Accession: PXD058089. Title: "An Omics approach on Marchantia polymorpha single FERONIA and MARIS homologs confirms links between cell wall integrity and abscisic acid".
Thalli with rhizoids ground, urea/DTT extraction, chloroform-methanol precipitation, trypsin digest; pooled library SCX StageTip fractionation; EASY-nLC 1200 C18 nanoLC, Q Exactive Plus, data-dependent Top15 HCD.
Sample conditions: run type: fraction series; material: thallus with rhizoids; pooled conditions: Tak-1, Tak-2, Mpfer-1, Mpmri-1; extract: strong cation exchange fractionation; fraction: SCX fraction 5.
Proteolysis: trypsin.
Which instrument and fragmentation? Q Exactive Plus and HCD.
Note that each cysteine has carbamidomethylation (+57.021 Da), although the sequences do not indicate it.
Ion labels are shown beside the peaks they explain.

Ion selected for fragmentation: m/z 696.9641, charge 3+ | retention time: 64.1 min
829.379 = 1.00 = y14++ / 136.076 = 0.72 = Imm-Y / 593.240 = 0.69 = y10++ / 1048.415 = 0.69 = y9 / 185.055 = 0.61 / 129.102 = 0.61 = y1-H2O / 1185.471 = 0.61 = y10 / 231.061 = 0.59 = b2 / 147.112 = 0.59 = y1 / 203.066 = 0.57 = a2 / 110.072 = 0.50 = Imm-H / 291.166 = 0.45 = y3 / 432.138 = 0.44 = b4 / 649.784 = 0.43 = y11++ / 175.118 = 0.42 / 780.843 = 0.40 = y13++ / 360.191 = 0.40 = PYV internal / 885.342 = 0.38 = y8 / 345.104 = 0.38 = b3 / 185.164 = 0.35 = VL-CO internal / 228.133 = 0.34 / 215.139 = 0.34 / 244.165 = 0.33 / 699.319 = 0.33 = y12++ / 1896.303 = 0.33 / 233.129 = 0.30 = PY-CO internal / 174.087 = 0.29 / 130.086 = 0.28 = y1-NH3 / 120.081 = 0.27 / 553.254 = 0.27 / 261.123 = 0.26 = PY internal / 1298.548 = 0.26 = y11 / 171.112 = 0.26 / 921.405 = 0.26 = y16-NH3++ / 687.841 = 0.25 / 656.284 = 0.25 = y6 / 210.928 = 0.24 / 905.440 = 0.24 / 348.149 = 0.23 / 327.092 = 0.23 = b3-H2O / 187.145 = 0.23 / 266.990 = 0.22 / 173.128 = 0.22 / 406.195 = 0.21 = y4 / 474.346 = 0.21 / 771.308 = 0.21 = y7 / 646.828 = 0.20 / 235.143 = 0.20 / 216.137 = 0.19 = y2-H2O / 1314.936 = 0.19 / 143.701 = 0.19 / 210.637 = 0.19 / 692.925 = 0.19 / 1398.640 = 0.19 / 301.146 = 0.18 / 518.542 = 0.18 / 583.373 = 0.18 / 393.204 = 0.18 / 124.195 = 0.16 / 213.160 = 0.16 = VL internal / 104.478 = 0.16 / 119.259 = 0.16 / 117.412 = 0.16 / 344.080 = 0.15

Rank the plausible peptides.
DDNSPYVLHYNDYSDGSK [secure]